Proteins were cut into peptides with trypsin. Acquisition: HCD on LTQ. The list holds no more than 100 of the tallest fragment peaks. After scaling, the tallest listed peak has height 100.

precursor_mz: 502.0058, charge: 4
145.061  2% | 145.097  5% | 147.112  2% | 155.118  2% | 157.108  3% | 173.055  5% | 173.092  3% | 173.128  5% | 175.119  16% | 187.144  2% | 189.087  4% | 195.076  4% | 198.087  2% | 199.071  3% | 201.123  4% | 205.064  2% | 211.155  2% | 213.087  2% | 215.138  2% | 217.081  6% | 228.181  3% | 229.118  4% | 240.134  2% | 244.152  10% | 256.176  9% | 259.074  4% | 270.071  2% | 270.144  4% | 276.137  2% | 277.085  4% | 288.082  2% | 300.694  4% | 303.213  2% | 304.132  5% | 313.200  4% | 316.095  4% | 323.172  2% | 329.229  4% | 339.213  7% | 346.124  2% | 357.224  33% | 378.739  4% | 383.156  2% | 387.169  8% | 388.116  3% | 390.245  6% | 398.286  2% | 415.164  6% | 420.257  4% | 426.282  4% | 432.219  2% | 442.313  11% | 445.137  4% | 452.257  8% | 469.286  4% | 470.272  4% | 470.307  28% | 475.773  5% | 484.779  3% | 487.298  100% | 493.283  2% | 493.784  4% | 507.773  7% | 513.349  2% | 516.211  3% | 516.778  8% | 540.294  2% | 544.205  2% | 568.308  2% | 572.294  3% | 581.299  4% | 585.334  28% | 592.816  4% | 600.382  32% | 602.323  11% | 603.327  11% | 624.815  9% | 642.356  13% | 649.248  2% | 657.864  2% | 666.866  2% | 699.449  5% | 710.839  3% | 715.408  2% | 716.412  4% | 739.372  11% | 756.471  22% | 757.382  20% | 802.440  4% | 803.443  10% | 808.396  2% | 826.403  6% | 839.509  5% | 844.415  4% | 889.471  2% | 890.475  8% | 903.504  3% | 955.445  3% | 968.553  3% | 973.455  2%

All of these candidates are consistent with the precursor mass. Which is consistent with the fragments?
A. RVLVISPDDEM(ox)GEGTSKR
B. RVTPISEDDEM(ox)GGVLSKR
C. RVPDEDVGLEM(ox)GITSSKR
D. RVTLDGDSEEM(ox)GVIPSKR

Candidate D, RVTLDGDSEEM(ox)GVIPSKR. Matched ions (b and y): 5 for A, 6 for B, 5 for C and 24 for D.

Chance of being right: 99%
Peak labels:
y4 487.298
b3 357.224
y5 600.382
b5 585.334
b4 470.307
y7 756.471
b7 757.382
y1 175.119
b6 642.356
a4 442.313
b7-H2O 739.372
y4 2+ 244.152
b2 256.176
y11 2+ 624.815
y8 2+ 452.257
y9 2+ 516.778
y9-H2O 2+ 507.773
b3-H2O 339.213
internal SE 217.081
b8-H2O 826.403
y3 390.245
internal M(ox)GV 304.132
internal DG 173.055
y6 699.449
y8-CH4SO 839.509
y5 2+ 300.694
y10 2+ 581.299
internal SE-CO 189.087
a3 329.229
y11-CH4SO 2+ 592.816
y4-NH3 470.272
internal LD 229.118
y8-CH4SO 2+ 420.257
y7 2+ 378.739
internal EM(ox)-H2O 259.074
b8 844.415
internal EM(ox) 277.085
y4-H2O 469.286
a2 228.181
y8 903.504
internal SE-H2O 199.071
y10-H2O 2+ 572.294
y13 2+ 710.839
y1-H2O 157.108
y9-CH4SO 2+ 484.779
b9-H2O 955.445
y9-CH4SO 968.553
internal M(ox)G 205.064
internal DG-CO 145.061
internal DGD 288.082
internal TL 215.138
b5-NH3 568.308
internal SEE 346.124
y2 303.213
internal TL-CO 187.144
b9 973.455
Another precursor seems to contribute: LSSIGIQER, charge 2, m/z 501.78; its peaks: b2 201.123, y3 432.219, y5 602.323, y6 715.408, y7 802.440, y8 889.471